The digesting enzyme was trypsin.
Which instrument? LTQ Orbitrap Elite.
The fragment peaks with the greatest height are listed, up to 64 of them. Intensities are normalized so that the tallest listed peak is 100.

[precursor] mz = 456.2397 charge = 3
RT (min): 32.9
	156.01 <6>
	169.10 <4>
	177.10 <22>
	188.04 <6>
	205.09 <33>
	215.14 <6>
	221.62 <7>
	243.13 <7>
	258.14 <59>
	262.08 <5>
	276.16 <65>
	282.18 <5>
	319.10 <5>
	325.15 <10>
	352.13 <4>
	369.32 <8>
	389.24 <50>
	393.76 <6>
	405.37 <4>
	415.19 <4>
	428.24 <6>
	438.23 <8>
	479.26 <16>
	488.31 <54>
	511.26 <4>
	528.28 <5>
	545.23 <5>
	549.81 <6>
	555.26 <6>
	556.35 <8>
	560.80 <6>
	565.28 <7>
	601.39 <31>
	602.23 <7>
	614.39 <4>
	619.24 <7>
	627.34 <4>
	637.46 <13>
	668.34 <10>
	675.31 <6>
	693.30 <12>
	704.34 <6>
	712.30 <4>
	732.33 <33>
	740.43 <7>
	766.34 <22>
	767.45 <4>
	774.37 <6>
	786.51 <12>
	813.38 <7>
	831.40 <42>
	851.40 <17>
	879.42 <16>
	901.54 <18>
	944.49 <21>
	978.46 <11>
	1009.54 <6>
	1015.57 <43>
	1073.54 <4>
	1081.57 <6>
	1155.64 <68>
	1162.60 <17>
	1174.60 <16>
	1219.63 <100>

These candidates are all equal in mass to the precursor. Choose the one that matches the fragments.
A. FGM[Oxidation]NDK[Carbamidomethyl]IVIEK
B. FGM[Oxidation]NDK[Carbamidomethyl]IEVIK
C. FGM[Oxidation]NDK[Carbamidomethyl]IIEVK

A; FGM[Oxidation]NDK[Carbamidomethyl]IVIEK. b and y ions with a match: 12 for A, 9 for B and 9 for C.

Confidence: 90%
Peaks accounted for:
1219.63	y10
1155.64	y10-CH4SO
276.16	y2
258.14	y2-H2O
488.31	y4
389.24	y3
1015.57	y8
601.39	y5
177.10	a2
901.54	y7
1162.60	y9
786.51	y6
978.46	b8
243.13	internal IE
393.76	y6 2+
528.28	internal NDK[Carbamidomethyl]I
319.10	internal GM[Oxidation]N
262.08	internal M[Oxidation]N
1073.54	b9-H2O
415.19	internal NDK[Carbamidomethyl]
352.13	b3